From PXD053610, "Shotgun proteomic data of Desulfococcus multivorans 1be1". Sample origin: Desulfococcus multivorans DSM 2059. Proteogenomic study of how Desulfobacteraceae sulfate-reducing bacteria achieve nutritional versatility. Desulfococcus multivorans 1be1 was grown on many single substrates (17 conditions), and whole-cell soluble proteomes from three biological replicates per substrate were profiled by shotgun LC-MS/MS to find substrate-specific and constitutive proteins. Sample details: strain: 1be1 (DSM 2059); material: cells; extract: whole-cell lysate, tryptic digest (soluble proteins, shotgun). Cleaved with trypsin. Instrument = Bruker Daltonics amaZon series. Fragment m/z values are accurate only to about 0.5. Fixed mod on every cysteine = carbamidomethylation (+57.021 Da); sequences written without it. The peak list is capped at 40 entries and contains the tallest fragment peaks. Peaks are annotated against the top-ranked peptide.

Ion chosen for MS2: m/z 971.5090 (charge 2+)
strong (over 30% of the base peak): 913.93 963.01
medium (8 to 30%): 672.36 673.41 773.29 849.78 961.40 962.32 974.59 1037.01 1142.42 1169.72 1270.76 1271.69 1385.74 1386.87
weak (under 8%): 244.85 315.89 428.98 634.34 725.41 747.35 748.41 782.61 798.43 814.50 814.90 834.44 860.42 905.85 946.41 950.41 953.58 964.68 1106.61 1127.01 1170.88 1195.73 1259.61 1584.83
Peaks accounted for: 634.34 (y6) | 747.35 (y7) | 860.42 (y8) | 1169.72 (y11) | 1270.76 (y12) | 1385.74 (y13) | 849.78 (y16++) | 913.93 (y17++) | 315.89 (b3) | 428.98 (b4) | 672.36 (b6) | 773.29 (b7) | 1195.73 (b11) | 962.32 (precursor-H2O++) | 1170.88 (y11 M+1) | 1271.69 (y12 M+1)
Top hit: DEALKDTPVLIISGMPSR (0.99)
Mods: none
Molecular formula: C84H144N22O28S
Monoisotopic mass: 1941.0241 Da
Cleavages seen: 10 of 17
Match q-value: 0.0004
Protein's organism: Desulfococcus multivorans
Precursor neutral mass: 1941.003 Da